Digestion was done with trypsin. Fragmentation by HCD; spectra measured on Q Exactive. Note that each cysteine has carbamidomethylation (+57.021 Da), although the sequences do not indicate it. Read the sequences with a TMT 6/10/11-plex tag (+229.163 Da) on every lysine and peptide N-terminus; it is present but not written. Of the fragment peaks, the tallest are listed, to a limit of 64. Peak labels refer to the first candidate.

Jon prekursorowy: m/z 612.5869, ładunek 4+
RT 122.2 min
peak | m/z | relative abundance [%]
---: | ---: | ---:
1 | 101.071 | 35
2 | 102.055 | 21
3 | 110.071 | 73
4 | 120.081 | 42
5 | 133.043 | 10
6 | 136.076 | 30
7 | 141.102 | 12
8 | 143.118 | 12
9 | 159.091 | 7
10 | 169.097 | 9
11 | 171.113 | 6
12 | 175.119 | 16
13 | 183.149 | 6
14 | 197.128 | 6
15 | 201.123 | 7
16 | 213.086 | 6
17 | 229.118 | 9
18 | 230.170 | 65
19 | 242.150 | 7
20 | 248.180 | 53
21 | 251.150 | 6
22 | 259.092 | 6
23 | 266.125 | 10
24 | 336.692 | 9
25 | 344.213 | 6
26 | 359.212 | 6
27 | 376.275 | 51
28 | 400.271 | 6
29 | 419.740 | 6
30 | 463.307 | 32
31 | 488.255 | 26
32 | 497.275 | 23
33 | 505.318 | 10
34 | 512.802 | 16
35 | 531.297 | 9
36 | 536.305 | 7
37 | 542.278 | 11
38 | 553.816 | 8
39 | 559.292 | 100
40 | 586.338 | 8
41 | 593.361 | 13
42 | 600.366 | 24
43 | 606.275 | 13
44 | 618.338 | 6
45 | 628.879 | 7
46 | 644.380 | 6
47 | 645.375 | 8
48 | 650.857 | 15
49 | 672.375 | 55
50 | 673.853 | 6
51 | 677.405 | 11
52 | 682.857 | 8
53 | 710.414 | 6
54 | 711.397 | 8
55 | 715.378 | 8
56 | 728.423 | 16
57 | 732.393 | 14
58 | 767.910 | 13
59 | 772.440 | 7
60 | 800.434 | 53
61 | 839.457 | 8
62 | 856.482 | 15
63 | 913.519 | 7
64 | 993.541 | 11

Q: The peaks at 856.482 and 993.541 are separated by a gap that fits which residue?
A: Delta = 137.059; match: histidine (H) (residue mass 137.059).

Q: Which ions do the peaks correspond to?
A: Q immonium 101.071, E immonium 102.055, H immonium 110.071, internal AV-CO 143.118, internal AV 171.113, internal VE-CO 201.123, internal VE 229.118, intact tag 230.170, internal IQ 242.150, internal LH 251.150, internal EE 259.092, internal HQ 266.125, b1 359.212, y1 376.275, y5-H2O++ 419.740, y2 463.307, b2 488.255, y6++ 497.275, a3 531.297, y7++ 553.816, b3 559.292, y3 600.366, y8++ 618.338, a4 644.380, b4 672.375, y9-H2O++ 673.853, y9++ 682.857, y4-H2O 710.414, y4-NH3 711.397, y4 728.423, y10++ 732.393, y11++ 767.910, a5 772.440, b5 800.434, y5-NH3 839.457, y5 856.482, b6 913.519, y6 993.541

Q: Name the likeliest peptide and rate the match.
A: EEAIQLAVEELHQQHSK, 99%